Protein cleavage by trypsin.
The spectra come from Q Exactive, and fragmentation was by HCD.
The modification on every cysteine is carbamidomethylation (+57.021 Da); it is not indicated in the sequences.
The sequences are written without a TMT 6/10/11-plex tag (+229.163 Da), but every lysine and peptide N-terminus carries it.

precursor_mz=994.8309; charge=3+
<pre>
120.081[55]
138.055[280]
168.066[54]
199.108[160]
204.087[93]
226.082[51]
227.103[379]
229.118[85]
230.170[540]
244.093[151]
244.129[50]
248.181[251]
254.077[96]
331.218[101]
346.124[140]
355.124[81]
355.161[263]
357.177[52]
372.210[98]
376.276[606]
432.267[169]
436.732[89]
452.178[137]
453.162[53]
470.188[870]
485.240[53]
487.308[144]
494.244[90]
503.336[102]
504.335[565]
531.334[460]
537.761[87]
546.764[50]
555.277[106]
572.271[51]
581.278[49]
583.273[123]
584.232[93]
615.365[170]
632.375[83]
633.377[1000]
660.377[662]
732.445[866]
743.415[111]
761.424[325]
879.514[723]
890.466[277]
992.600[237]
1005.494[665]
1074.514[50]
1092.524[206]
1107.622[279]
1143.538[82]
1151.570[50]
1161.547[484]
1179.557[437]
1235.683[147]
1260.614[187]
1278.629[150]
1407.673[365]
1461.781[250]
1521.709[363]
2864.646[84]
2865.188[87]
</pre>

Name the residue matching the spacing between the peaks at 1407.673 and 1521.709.
Here the gap is 114.036, a match for asparagine (N) with its residue mass of 114.043.

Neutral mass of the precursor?
The value is 2981.471 Da, the product of (m/z − 1.00728) and 3.

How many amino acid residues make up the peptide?
Its length is 22 residues.

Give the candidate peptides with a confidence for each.
1. TTVETEDSSVENPEQDLFVEQK | 99%

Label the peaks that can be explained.
376.28 y1, 504.34 y2, 633.38 y3, 732.45 y4, 879.51 y5, 992.60 y6, 1107.62 y7, 1235.68 y8, 1461.78 y10, 331.22 b1, 432.27 b2, 531.33 b3, 660.38 b4, 761.42 b5, 890.47 b6, 1005.49 b7, 1092.52 b8, 1179.56 b9, 1278.63 b10, 1407.67 b11, 1521.71 b12, 487.31 y2-17, 615.37 y3-18, 743.42 b5-18, 1074.51 b8-18, 1161.55 b9-18, 1260.61 b10-18, 503.34 a3, 1151.57 a9, 199.11 PE-28 internal, 226.08 EN-18 internal, 227.10 PE internal, 229.12 VE internal, 244.09 EN internal, 346.12 TED internal, 355.16 PEQ internal, 357.18 QDL internal, 470.19 ENPE internal, 583.27 PEQDL internal, 120.08 imm. F, 230.17 cleaved tag

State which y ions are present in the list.
y1, y2, y3, y4, y5, y6, y7, y8 and y10.

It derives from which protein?
Microtubule-actin cross-linking factor 1, isoforms 1/2/3/4/5 (MACF1, Q9UPN3), residues 2070 to 2091.